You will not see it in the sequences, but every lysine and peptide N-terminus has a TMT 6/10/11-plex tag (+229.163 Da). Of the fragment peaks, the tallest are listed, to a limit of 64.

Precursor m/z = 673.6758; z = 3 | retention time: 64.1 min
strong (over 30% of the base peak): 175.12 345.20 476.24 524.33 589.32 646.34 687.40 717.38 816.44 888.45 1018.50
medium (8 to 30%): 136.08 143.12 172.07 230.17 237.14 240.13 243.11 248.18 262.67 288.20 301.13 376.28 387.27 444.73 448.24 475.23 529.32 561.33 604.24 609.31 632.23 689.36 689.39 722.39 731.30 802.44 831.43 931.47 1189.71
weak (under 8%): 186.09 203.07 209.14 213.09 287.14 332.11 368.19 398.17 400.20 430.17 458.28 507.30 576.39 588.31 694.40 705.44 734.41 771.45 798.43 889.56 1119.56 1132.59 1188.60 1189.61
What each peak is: y1+ +R (175.12) | y2+ +I (288.20) | y3+ +V (387.27) | y4+ +H (524.33) | y4++ (262.67) | y5+ +Y (687.40) | y6+ +E (816.44) | y7+ +D (931.47) | y8+ +S (1018.50) | y10+ +GI (1188.60) | b1+ +D (345.20) | b2+ +M (476.24) | b3+ +L (589.32) | b4+ +G (646.34) | b5+ +A (717.38) | b6+ +N (831.43) | b7+ +G (888.45) | y4-NH3+ (507.30) | y6-H2O+ (798.43) | a2+ (448.24) | a3+ (561.33) | a5+ (689.39) | internal-NG (172.07) | internal-AN (186.09) | internal-SD (203.07) | internal-HV-CO (209.14) | internal-HV (237.14) | internal-GAN (243.11) | internal-YH (301.13) | internal-SDE (332.11) | internal-YHV (400.20) | internal-EYH (430.17) | imm Y (136.08) | whole tag (230.17) | y10+ M+1 (1189.61)
Peptide: DMLGANGISDEYHVIR
How sure: confident, 99%
Elemental formula: C84[13C]4H140N23[15N]O28S; Theoretical neutral mass: 2018.0094 Da; Mass error: -1.9 ppm; Cleavages seen: 15 of 15; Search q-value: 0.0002; Source protein: glutaryl-CoA dehydrogenase (ETF) (152078_at, Q9VMC6); Species: Drosophila melanogaster; Precursor neutral mass: 2018.006 Da; Stretches of unproven order: none

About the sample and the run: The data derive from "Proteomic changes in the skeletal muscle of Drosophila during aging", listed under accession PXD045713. The sample was obtained from Drosophila melanogaster. Conditions of this sample: run type: fraction series; strain: w1118; material: thorax (skeletal muscle), male; mixed conditions: age 1 week and 8 weeks; fraction: 14. Digestion of the proteins employed trypsin. Fragmentation: HCD; instrument: Orbitrap Fusion.